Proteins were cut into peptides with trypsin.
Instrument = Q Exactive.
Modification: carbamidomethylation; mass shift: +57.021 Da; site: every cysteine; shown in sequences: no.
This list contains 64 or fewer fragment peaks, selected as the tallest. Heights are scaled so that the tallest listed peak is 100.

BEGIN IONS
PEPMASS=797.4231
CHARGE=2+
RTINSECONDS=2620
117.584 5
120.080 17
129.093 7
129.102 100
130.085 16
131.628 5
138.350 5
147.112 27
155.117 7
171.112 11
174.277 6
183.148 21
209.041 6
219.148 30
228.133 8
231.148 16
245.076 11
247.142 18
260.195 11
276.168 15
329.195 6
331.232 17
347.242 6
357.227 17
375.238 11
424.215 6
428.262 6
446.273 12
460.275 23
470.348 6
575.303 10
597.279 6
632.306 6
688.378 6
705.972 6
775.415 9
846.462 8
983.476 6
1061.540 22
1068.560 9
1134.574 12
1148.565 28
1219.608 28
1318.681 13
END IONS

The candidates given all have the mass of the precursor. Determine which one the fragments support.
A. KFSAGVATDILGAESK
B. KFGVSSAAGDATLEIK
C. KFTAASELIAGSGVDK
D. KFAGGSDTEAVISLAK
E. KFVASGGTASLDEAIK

E, sequence KFVASGGTASLDEAIK. Series b and y, matched ions: 3 for A, 5 for B, 3 for C, 5 for D and 17 for E.

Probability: 0.99
Peaks accounted for: 120.080 -> F immonium | 129.102 -> y1-H2O | 130.085 -> y1-NH3 | 147.112 -> y1 | 171.112 -> internal VA | 219.148 -> internal FV-CO | 245.076 -> internal DE | 247.142 -> internal FV | 260.195 -> y2 | 276.168 -> b2 | 331.232 -> y3 | 347.242 -> a3 | 357.227 -> b3-H2O | 375.238 -> b3 | 428.262 -> b4-H2O | 446.273 -> b4 | 460.275 -> y4 | 575.303 -> y5 | 632.306 -> b13^2+ | 688.378 -> y6 | 775.415 -> y7 | 846.462 -> y8 | 1061.540 -> y11 | 1134.574 -> b12 | 1148.565 -> y12 | 1219.608 -> y13 | 1318.681 -> y14